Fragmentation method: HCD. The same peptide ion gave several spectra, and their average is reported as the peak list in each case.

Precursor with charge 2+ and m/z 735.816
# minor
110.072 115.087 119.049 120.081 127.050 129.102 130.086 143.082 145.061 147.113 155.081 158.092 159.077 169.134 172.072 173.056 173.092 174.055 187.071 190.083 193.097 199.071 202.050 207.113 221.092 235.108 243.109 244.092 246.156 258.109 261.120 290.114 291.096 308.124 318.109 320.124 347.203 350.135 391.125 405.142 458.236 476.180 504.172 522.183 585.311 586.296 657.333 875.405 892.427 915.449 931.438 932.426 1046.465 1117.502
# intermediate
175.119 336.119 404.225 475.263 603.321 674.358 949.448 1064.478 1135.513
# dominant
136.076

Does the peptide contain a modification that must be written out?
Modified: yes (dioxidation on W7).

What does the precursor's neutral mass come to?
Mass (neutral) 1469.617 Da, computed as (m/z − 1.00728) × 2.

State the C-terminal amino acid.
Arginine (R)

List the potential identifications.
1. DGYADGW(+31.99)AQAGTAR	99%

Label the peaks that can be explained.
175.119 -> y1 +R; 246.156 -> y2 +A; 347.203 -> y3 +T; 404.225 -> y4 +G; 475.263 -> y5 +A; 603.321 -> y6 +Q; 674.358 -> y7 +A; 892.427 -> y8 +W(+31.99); 949.448 -> y9 +G; 1064.478 -> y10 +D; 1135.513 -> y11 +A; 173.056 -> b2 +DG; 336.119 -> b3 +Y; 522.183 -> b5 +AD; 158.092 -> y1-NH3; 458.236 -> y5-NH3; 585.311 -> y6-H2O; 586.296 -> y6-NH3; 657.333 -> y7-NH3; 875.405 -> y8-NH3; 931.438 -> y9-H2O; 932.426 -> y9-NH3; 1046.465 -> y10-H2O; 1117.502 -> y11-H2O; 318.109 -> b3-H2O; 504.172 -> b5-H2O; 145.061 -> a2; 308.124 -> a3; 155.081 -> internal-TA-H2O; 159.077 -> internal-GT; 173.092 -> internal-TA; 187.071 -> internal-AD; 193.097 -> internal-GY-CO; 207.113 -> internal-YA-CO; 221.092 -> internal-GY; 235.108 -> internal-YA; 244.092 -> internal-ADG; 290.114 -> internal-W(+31.99)A; 350.135 -> internal-YAD; 391.125 -> internal-DGW(+31.99); 136.076 -> Imm-Y

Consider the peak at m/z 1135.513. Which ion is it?
m/z 1135.513 is identified as y11, representing the last 11 residues (ADGWAQAGTAR), charge 1+.

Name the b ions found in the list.
b2, b3 and b5.